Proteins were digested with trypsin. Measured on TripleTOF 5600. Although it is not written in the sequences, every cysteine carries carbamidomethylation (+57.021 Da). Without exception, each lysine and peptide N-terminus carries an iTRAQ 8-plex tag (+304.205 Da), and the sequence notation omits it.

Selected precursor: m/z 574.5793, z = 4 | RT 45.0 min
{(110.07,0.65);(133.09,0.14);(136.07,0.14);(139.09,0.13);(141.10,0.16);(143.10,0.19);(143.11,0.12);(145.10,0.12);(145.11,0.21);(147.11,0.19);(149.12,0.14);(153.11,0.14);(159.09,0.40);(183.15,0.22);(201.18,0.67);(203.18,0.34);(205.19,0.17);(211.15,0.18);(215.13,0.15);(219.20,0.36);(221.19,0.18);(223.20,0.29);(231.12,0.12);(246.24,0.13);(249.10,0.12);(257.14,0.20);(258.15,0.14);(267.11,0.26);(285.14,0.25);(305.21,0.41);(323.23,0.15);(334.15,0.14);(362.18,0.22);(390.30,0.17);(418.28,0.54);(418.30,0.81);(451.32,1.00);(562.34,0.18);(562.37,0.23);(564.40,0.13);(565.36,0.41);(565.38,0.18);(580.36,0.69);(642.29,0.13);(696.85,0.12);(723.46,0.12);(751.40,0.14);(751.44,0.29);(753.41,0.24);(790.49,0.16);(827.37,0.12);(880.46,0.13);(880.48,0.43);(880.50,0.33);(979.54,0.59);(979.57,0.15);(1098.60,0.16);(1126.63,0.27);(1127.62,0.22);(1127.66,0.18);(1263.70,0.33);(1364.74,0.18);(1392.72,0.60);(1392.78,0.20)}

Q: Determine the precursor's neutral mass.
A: Multiplying (m/z − 1.00728) by 4 gives a neutral mass of 2294.288 Da.

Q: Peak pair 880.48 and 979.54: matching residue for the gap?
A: gap=99.06; residue=valine (V); residue mass=99.07

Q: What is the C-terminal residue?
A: The residue is lysine (K).

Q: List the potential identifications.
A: IFWEVFHELPLEK
Estimated confidence: secure, 99%
Alternative assignments: none

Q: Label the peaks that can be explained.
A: [(110.07, "imm. H"), (159.09, "imm. W"), (183.15, "internal LP-CO"), (211.15, "internal LP"), (305.21, "whole tag"), (334.15, "internal FW"), (390.30, "a1"), (418.30, "b1"), (451.32, "y1"), (565.36, "b2"), (580.36, "y2"), (723.46, "a3"), (751.44, "b3"), (753.41, "b9++"), (790.49, "y4"), (880.48, "b4"), (979.54, "b5"), (1126.63, "b6"), (1263.70, "b7"), (1392.72, "b8")]

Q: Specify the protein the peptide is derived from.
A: HECT domain-containing protein (HERC4, A0ABI7Z8A8), residues 963 to 975.

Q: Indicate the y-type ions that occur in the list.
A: y1, y2 and y4.